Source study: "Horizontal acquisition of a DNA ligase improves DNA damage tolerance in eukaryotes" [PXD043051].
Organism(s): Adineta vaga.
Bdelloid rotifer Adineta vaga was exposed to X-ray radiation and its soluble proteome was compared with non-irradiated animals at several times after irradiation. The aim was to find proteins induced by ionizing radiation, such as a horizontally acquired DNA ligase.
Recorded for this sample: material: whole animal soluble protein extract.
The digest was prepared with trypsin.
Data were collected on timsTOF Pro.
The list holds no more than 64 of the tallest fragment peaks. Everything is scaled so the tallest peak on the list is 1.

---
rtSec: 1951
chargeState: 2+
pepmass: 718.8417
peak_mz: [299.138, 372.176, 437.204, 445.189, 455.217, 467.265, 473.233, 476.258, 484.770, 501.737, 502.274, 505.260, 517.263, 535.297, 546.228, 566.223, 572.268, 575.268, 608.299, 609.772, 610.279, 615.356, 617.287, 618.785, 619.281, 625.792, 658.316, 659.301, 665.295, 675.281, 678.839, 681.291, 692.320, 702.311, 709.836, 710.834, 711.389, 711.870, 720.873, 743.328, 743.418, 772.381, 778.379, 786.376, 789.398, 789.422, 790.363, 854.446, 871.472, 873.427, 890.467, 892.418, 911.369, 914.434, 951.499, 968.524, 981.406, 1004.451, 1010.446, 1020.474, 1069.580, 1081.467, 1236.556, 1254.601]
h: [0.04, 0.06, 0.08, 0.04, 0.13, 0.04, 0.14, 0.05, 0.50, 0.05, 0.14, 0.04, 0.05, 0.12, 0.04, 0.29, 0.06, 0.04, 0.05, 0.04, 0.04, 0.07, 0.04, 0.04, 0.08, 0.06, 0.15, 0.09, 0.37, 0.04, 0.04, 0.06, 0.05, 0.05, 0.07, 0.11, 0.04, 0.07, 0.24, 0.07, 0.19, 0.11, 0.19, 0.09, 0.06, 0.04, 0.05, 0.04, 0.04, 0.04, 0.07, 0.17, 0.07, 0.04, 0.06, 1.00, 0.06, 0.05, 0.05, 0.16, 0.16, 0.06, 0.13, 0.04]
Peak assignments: y5 566.223, y6 665.295, y7 778.379, y8 892.418, y9 1020.474, y10^2 575.268, y11 1236.556, y11^2 618.785, b6 659.301, b7 772.381, y9-H2O^2 501.737, y11-H2O^2 609.772, parent-H2O^2 709.836, y11-H2O^2+i 610.279
Suggested sequence: SLSEQNLVDC(+57.02)SGK
Confidence in the match: almost certain
Calculated monoisotopic mass: 1435.6613 Da
Precursor mass error: +5.2 ppm
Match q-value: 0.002
Observed mass: 1435.669 Da
Termini: one end was not made by the enzyme
Stretches of unproven order: S1-L2, D9-K13